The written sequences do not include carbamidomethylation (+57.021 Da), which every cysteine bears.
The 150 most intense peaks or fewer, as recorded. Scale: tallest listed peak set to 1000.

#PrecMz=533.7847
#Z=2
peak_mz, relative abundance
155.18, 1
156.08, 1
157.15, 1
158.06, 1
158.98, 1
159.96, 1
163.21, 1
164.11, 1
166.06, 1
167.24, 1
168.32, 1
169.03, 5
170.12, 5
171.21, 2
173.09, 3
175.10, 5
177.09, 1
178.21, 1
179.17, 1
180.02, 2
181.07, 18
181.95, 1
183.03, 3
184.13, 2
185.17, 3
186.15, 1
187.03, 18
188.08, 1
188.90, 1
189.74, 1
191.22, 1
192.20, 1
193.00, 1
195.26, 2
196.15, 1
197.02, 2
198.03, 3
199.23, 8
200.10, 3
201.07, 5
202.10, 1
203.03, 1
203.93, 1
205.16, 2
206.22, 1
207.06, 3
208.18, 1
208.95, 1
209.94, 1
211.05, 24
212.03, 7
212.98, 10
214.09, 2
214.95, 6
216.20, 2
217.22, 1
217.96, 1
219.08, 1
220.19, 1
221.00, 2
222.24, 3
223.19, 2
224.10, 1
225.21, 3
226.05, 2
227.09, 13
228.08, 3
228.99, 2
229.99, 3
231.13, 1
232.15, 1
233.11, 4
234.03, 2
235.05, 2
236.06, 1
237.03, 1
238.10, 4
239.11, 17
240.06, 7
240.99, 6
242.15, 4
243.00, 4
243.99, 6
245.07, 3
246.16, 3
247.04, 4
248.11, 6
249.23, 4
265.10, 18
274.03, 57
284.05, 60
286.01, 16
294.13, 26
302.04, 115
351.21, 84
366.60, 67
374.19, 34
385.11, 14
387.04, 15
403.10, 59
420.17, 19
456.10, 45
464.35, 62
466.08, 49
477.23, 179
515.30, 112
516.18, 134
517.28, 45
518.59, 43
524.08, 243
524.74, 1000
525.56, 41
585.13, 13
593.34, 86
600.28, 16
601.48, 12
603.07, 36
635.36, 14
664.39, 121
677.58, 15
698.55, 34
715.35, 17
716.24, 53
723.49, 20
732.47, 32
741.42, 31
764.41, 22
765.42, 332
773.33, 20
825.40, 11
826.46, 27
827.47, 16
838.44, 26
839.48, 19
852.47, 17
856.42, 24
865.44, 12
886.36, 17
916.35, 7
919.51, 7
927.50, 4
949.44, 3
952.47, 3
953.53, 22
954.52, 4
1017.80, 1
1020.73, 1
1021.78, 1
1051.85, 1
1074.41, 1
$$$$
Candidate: DWTAELGIR[Label:13C(6)] (confidence 99%)
Calculated monoisotopic mass: 1065.5550 Da
Bond coverage: 6 of 8
Neutral mass: 1065.555 Da
Ion assignments: y2 at 294.13; y3 at 351.21; y4 at 464.35; y5 at 593.34; y6 at 664.39; y7 at 765.42; b2 at 302.04; b3 at 403.10; b5 at 603.07; b6 at 716.24; y7-H2O++ at 374.19; b2-H2O at 284.05; b4-H2O at 456.10; a2 at 274.03; parent-H2O++ at 524.74

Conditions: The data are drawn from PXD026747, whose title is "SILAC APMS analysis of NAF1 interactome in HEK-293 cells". Sample: Homo sapiens. Sample conditions: strain: Flp-In T-REx 293; material: cells; time: 3 h induction. Protease for the digest: trypsin. The experiment used LTQ Orbitrap Elite as its mass spectrometer. Fragment masses are of low resolution, good to about 0.5 m/z.